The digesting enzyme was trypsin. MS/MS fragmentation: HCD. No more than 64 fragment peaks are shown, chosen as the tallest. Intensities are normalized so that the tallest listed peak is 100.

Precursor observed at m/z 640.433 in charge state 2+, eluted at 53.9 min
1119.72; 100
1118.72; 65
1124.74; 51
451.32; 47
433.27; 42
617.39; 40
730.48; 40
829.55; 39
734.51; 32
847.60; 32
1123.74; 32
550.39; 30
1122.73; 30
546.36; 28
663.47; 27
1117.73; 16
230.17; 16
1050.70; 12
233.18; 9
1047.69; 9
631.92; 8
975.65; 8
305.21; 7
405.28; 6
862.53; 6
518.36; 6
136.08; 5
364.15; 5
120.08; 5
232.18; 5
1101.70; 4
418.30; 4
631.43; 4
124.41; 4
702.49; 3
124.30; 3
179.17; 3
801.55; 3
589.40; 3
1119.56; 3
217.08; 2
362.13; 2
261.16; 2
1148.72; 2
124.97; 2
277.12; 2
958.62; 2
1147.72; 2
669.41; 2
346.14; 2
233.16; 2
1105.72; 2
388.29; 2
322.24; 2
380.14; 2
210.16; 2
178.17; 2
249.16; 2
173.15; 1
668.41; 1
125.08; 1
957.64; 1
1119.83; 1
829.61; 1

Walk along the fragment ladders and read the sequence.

The 2+ precursor at m/z 640.433 corresponds to a neutral mass of 1278.851 Da.

Here is the y series, read from the C-terminus and starting from water plus a proton (19.018):
y1 451.32: +432.30 = K(+304.21)
y2 550.39: +99.07 = V
y3 663.47: +113.08 = L/I
y4 734.51: +71.04 = A
y5 847.60: +113.09 = L/I
The last y ion falls 432.26 short of MH+, which corresponds to tentatively Q, or A + G, after taking off the terminal +304.21, order unknown

b-ion ladder, read starting at the N-terminus, from a single proton (1.007):
b(n) 433.27: +432.26 = tentatively Q, or A + G, after taking off the terminal +304.21, order unknown
b(n) 546.36: +113.09 = L/I
b(n) 617.39: +71.03 = A
b(n) 730.48: +113.09 = L/I
b(n) 829.55: +99.07 = V
Subtract the last b ion from the whole peptide (MH+, less water): 432.30 = K(+304.21)

From these steps alone: (432.26 Da)LALVK(tmtpro). Leu and Ile weigh the same, so both are written L.

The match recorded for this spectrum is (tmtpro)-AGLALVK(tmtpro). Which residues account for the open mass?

432.26 Da is (tmtpro)-AG, whose residues add up to 432.266.
Whole peptide: calculated 1278.852 Da, measured 1278.851.

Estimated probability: 0.90
Fragment assignments: {"451.32": "y1 +K(tmtpro)", "550.39": "y2 +V", "663.47": "y3 +L", "734.51": "y4 +A", "847.60": "y5 +L", "433.27": "b2 +(tmtpro)-AG", "546.36": "b3 +L", "617.39": "b4 +A", "730.48": "b5 +L", "829.55": "b6 +V", "405.28": "a2", "518.36": "a3", "589.40": "a4", "801.55": "a6", "631.43": "parent-H2O++", "631.92": "parent-NH3++", "305.21": "cleaved tag"}